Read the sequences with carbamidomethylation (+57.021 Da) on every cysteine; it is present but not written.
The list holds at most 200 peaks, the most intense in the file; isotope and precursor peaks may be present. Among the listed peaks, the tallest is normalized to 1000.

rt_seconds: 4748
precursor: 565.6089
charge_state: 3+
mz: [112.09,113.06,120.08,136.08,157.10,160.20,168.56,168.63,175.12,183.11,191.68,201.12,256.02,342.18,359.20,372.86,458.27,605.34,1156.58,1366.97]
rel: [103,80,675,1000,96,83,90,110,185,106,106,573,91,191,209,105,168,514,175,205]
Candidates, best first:
  DLSDYFSYVFVPSR - 90%
Chemical formula: C80H111N17O24
Calculated monoisotopic mass: 1693.7988 Da
Precursor error: +3.6 ppm
Explained intensity: 72%
Cleavages seen: 4 of 13
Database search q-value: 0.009
Residues the ladder does not order: D1-V9, P12-S13
Fragment ions:
  175.12 y1
  359.20 y3
  458.27 y4
  605.34 y5
  342.18 y3-NH3
  201.12 a2
  120.08 immonium F
  136.08 immonium Y

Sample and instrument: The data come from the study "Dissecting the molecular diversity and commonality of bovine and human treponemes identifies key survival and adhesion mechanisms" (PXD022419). The sample: organism: Treponema pedis; material: cell pellet. The digesting enzyme was trypsin. Mass spectrometer: Q Exactive.